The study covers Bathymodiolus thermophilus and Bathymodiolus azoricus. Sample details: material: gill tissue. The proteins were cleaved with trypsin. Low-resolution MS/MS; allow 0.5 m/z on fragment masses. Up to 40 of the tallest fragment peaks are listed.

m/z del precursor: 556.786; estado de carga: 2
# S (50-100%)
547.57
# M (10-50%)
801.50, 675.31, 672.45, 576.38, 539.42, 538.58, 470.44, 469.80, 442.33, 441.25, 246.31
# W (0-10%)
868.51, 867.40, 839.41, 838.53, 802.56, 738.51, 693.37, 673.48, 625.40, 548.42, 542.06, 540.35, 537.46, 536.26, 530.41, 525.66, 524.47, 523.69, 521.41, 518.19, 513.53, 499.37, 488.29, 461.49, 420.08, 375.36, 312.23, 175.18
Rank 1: SSHEIALEAR (confidence 90%)
Modifications: none
Formula: C46H77N15O17
Calculated mass: 1111.5622 Da
Bonds covered: 6 of 9
Measured neutral mass: 1111.557 Da
Residues whose order the peaks leave open: S2-H3, I5-A6, A9-R10
Ion assignments: y2 246.31, b3 312.23, y3 375.36, b4 441.25, y8++ or b9++ 469.80, y4 488.29, y9++ 513.53, b5-H2O 536.26, b5-H2O isotope 537.46, prec-H2O++ 547.57, b6 625.40, y6 672.45, y6 isotope 673.48, b7 738.51, y7 801.50, y7 isotope 802.56, b8 867.40, b8 isotope 868.51